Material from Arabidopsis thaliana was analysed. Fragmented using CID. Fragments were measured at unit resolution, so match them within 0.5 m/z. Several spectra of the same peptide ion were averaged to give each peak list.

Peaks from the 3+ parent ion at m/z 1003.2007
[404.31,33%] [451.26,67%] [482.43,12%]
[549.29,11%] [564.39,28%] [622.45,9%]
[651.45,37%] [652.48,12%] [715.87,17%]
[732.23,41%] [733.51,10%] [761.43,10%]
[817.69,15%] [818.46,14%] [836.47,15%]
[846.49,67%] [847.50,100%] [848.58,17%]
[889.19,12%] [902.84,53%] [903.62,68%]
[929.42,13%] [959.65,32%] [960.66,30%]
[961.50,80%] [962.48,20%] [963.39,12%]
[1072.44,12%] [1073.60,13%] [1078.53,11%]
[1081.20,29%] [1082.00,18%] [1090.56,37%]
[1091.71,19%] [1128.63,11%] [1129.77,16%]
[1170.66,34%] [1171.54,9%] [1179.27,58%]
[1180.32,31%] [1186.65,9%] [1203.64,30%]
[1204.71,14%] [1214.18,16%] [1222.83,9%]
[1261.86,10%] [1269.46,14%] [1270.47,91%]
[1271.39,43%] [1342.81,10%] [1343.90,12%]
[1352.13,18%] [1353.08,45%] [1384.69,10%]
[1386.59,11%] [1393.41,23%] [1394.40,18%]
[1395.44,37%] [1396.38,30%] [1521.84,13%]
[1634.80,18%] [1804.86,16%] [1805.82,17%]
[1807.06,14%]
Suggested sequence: [iTRAQ8plex]-VC[Carbamidomethyl]PAPC[Carbamidomethyl]EGSC[Carbamidomethyl]VLGIIENPVSIK[iTRAQ8plex] [confident, 99%]
PTMs: an iTRAQ 8-plex tag on the N-terminus, carbamidomethylation on C2, carbamidomethylation on C6, carbamidomethylation on C10 and an iTRAQ 8-plex tag on K22; Elemental formula: C116[13C]14H219N33[15N]2O39S3; Monoisotopic mass: 3006.5802 Da; Backbone bonds with an ion: 12 of 21; Protein match: Glutamate synthase 1 [NADH], chloroplastic (GLT1, Q9LV03); Organism: Arabidopsis thaliana; Order not shown by the fragments: C2-A4, P5-V11, P18-V19
Annotation:
* 404.31 = b1
* 451.26 = y1
* 564.39 = y2
* 651.45 = y3
* 652.48 = y3 iso1
* 732.23 = b4
* 733.51 = y4-NH3
* 761.43 = b11 2+
* 817.69 = b12 2+
* 846.49 = b13 2+
* 847.50 = y5
* 848.58 = y5 iso1
* 902.84 = b14 2+
* 959.65 = b15 2+
* 961.50 = y6
* 962.48 = y6 iso1
* 1073.60 = y7-NH3
* 1081.20 = b17 2+ or y17-H2O 2+
* 1090.56 = y7
* 1091.71 = y7 iso1
* 1129.77 = b18 2+ or y18-H2O 2+
* 1179.27 = b19 2+
* 1186.65 = y8-NH3
* 1203.64 = y8
* 1204.71 = y8 iso1
* 1222.83 = y20 2+ or b20 2+
* 1634.80 = b12
* 1804.86 = b14
* 1805.82 = b14 iso1